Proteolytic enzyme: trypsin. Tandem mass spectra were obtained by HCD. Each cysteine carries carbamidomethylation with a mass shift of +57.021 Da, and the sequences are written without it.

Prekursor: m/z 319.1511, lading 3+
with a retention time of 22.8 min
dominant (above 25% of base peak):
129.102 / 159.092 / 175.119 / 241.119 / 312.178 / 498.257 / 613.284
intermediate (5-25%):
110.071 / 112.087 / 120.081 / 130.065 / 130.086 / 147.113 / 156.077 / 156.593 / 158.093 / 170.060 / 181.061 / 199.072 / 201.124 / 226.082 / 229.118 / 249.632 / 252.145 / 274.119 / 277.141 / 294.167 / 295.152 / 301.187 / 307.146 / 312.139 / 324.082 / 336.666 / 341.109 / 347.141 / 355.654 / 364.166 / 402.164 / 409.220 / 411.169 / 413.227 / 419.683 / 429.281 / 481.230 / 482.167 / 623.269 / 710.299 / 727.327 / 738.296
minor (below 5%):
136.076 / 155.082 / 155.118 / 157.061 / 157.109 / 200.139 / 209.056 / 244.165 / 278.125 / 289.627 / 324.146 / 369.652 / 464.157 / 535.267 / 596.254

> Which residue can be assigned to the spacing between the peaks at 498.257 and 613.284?
Gap 115.027: aspartate (D), residue mass 115.027.

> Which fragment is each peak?
175.119 -> y1 | 312.178 -> y2 | 156.593 -> y2^2 | 498.257 -> y3 | 249.632 -> y3^2 | 613.284 -> y4 | 307.146 -> y4^2 | 727.327 -> y5 | 364.166 -> y5^2 | 229.118 -> b2 | 157.109 -> y1-H2O | 158.093 -> y1-NH3 | 294.167 -> y2-H2O | 295.152 -> y2-NH3 | 481.230 -> y3-NH3 | 241.119 -> y3-NH3^2 | 596.254 -> y4-NH3 | 710.299 -> y5-NH3 | 355.654 -> y5-NH3^2 | 419.683 -> y6-H2O^2 | 201.124 -> a2 | 324.146 -> int(WH) | 110.071 -> imm H | 112.087 -> imm R-NH3 | 159.092 -> imm W

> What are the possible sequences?
VENDWHR - 98%

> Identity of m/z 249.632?
m/z 249.632 is due to y3^2, that is, the last 3 residues (WHR), charge 2+.